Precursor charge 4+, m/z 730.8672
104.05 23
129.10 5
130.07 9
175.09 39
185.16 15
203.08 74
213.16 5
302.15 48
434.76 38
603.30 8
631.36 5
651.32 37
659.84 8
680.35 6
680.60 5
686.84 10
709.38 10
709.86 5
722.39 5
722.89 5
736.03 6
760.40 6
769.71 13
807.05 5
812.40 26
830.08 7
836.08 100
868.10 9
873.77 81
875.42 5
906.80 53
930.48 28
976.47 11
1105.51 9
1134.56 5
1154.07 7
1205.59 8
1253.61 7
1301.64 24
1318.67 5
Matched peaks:
- y5, 631.36
- y6, 760.40
- y7, 875.42
- y8, 976.47
- y9, 1105.51
- y11, 1301.64
- y11^2, 651.32
- y12^2, 686.84
- y18^3, 736.03
- y19^2, 1154.07
- y19^3, 769.71
- y20^3, 812.40
- y21^2, 1253.61
- y21^3, 836.08
- y22^3, 873.77
- y23^3, 906.80
- y23^4, 680.35
- y24^3, 930.48
- b2, 203.08
- b3, 302.15
- y1-18, 129.10
- y2-17^2, 130.07
- a2, 175.09
- int VI-28, 185.16
- int VI, 213.16
- Imm-M, 104.05
- y23^4+i, 680.60
Ranked matches:
- MAVIAQTQERYEKAPVETDEQRAEK (prob. 0.99)
Theoretical neutral mass: 2919.4396 Da | Precursor error: +0.0 ppm | Share of listed intensity explained: 85% | Organism: Akkermansia muciniphila | Measured neutral mass: 2919.440 Da

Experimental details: Sample from Akkermansia muciniphila ATCC BAA-835. Conditions of this sample: strain: MucT (ATCC BAA-835); material: cells; medium: basal medium; treatment: vehicle control; time: 12 h. The enzyme used for digestion was trypsin. Fragmentation was carried out by HCD, with Orbitrap Exploris 480 as the instrument.